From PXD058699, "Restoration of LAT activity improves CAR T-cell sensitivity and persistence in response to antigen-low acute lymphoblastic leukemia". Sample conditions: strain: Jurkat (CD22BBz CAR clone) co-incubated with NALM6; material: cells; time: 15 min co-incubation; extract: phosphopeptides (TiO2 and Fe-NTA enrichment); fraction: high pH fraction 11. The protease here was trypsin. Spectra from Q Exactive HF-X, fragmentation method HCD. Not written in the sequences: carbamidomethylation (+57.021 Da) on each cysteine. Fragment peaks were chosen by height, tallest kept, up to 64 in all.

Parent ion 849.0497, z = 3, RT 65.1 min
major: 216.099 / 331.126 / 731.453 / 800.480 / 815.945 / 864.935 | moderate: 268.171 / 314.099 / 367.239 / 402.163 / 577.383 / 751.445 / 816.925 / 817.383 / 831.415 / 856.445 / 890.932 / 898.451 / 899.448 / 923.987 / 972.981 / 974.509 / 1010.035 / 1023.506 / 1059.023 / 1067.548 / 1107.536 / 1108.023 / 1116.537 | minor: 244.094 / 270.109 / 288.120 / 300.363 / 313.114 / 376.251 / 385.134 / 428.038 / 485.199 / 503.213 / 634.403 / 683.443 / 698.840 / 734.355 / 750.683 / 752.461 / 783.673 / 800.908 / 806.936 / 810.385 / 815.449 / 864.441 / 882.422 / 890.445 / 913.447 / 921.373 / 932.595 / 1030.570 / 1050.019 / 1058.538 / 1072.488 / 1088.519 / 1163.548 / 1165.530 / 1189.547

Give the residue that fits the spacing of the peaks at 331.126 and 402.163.
The two peaks differ by 71.037; this matches alanine (A), residue mass 71.037.

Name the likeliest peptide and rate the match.
1. SQDATFS(+79.97)PGSEQAEK(+4.03)S(+79.97)PGPIVSR(+6.02) - near certain

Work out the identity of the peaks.
216.099 is b2 | 244.094 is internal QD | 268.171 is y2 | 270.109 is internal DAT-H2O | 288.120 is internal DAT | 313.114 is b3-H2O | 314.099 is b3-NH3 | 331.126 is b3 | 367.239 is y3 | 385.134 is b4-NH3 | 402.163 is b4 | 485.199 is b5-H2O | 503.213 is b5 | 577.383 is y5 | 634.403 is y6 | 731.453 is y7 | 800.480 is y8-H3PO4 | 815.945 is y16-H3PO4++ | 864.935 is y16++ | 898.451 is y8 | 899.448 is y17-H3PO4++ | 932.595 is y9-H3PO4 | 972.981 is y18-H3PO4++ | 1023.506 is y19-H3PO4++ | 1030.570 is y9 | 1059.023 is y20-H3PO4++ | 1072.488 is y19++ | 1108.023 is y20++ | 1116.537 is y21-H3PO4++ | 1165.530 is y21++

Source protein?
Zinc finger C3HC-type protein 1 (ZC3HC1, Q86WB0), residues 329 to 351.